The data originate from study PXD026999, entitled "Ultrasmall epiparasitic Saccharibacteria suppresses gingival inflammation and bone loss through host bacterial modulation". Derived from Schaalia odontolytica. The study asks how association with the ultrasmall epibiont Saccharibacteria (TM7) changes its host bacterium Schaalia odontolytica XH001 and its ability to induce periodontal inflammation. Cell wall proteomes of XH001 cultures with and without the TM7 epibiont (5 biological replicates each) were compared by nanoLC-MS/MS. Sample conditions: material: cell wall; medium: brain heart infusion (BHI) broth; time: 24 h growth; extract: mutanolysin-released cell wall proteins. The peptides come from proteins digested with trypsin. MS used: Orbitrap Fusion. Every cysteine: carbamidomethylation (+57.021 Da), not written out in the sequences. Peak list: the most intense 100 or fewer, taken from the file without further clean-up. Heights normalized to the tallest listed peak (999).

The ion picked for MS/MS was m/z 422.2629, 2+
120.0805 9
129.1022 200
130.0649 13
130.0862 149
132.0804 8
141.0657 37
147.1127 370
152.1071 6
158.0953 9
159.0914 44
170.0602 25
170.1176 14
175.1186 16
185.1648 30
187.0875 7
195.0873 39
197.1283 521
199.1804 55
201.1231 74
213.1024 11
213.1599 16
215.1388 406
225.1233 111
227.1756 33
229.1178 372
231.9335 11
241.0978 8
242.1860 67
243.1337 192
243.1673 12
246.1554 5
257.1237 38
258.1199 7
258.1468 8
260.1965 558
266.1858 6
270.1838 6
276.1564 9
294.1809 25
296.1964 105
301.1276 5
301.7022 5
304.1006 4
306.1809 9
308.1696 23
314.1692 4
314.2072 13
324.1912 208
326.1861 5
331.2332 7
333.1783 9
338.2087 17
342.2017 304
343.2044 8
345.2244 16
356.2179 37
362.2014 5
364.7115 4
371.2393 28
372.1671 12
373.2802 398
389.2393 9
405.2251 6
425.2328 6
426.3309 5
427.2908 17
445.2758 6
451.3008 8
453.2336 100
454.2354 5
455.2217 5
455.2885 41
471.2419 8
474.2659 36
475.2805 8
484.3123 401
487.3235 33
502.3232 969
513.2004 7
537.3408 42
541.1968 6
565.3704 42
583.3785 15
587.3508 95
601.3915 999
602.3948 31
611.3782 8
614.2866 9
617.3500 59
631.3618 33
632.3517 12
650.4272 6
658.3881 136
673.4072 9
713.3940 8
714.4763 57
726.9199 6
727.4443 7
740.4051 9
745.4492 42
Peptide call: ELVEILK
Confidence: 99%
Alternative assignments: none in contention
PTMs: none; Molecular formula: C39H70N8O12; Theoretical neutral mass: 842.5113 Da; Mass error: -0.1 ppm; Share of listed intensity explained: 78%; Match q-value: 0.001; Protein match: DNA-binding protein (APY09_04275, A0A0V8S024); Position in protein: 32-38; Organism: Schaalia odontolytica; Observed mass: 842.511 Da; Order not fixed by the main ion series: none
Annotation: y1-H2O+ at 129.1022, y1-NH3+ at 130.0862, y1+ at 147.1127, int. LV-CO at 185.1648, int. IL-CO at 199.1804, int. VE-CO at 201.1231, int. LV at 213.1599, a2+ at 215.1388, b2-H2O+ at 225.1233, int. IL at 227.1756, int. VE at 229.1178, y2-H2O+ at 242.1860, b2+ at 243.1337, y2-NH3+ at 243.1673, y2+ at 260.1965, a3+ at 314.2072, b3-H2O+ at 324.1912, int. EIL-H2O at 338.2087, b3+ at 342.2017, b3+ 13C at 343.2044, int. EIL at 356.2179, y3+ at 373.2802, b4-H2O+ at 453.2336, b4-H2O+ 13C at 454.2354, int. LVEI at 455.2885, b4+ at 471.2419, y4-H2O+ at 484.3123, y4+ at 502.3232, y5-H2O+ at 583.3785, y5+ at 601.3915, y5+ 13C at 602.3948, y6+ at 714.4763